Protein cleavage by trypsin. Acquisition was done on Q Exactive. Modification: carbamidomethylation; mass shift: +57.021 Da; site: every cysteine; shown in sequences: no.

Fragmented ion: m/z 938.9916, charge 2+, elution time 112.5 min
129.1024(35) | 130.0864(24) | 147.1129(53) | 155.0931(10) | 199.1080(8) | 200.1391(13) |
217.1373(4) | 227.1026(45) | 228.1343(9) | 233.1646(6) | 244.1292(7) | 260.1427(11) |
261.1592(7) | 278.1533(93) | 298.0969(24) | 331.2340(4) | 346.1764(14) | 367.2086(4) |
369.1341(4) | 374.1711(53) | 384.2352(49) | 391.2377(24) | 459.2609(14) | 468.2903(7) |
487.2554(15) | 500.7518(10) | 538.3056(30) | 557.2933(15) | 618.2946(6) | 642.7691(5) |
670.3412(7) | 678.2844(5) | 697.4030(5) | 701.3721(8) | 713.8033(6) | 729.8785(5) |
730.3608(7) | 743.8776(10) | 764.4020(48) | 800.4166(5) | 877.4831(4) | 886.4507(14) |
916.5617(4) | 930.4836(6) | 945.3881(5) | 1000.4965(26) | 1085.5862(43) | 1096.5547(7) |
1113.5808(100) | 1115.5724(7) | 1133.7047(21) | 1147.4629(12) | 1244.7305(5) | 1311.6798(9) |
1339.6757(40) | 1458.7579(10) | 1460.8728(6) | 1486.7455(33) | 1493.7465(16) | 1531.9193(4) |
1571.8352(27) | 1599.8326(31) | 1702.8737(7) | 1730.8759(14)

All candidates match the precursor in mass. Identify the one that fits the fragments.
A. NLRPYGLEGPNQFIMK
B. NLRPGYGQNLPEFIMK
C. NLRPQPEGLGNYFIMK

Answer B: NLRPGYGQNLPEFIMK.

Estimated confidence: secure
Assignments:
1113.5808  b10
278.1533  y2
147.1129  y1
374.1711  internal PEF
384.2352  b3
764.4020  y6
227.1026  internal PE
1085.5862  a10
1339.6757  b12
129.1024  y1-H2O
1486.7455  b13
1599.8326  b14
538.3056  b5
1571.8352  a14
1000.4965  b9
130.0864  y1-NH3
391.2377  y3
1493.7465  y13
487.2554  internal LPEF
557.2933  b10++
1730.8759  b15
886.4507  b8
200.1391  a2
260.1427  y2-H2O
1458.7579  a13
500.7518  b9++
743.8776  b13++
228.1343  b2
1311.6798  a12
701.3721  b6
199.1080  internal PE-CO
670.3412  b12++
261.1592  internal FI
1096.5547  b10-NH3
1702.8737  a15
930.4836  parent-NH3++
618.2946  internal PEFIM
233.1646  internal FI-CO
800.4166  b14++
877.4831  y7
367.2086  b3-NH3
Further peaks fit a co-eluting peptide: HCAQYGVEMAHAAQQPLLLSAAHLAK (3+), giving b2 298.0969, y3 331.2340, b3 369.1341, y4 468.2903, y7 697.4030, b8 945.3881, y11 1133.7047, b10 1147.4629